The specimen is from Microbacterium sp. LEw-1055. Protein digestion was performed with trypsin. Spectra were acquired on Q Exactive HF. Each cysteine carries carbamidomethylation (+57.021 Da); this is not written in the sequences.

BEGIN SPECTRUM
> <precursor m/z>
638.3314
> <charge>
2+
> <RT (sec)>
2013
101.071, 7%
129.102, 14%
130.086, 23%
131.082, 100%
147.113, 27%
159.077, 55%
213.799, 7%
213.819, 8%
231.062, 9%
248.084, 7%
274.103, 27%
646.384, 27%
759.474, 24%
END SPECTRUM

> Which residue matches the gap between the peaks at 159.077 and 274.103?
Spacing 115.026 -> aspartate (D), residue mass 115.027.

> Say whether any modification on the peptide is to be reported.
No, nothing to report.

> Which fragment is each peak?
147.113 (y1 +K), 646.384 (y5), 759.474 (y6 +I), 159.077 (b2 +SA), 274.103 (b3 +D), 129.102 (y1-H2O), 130.086 (y1-NH3), 131.082 (a2), 231.062 (DD internal), 101.071 (Q immonium)

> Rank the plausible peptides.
{"SADDQITRLEK": "99%"}

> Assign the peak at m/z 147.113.
m/z 147.113 is assigned as y1, that is, the last residue (K), charge 1+.

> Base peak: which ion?
Ion a2 is the peak at m/z 131.082: the first 2 residues (SA), charge 1+, minus CO.

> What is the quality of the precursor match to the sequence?
Since the calculated m/z is 638.3306, the error works out to +1.3 ppm.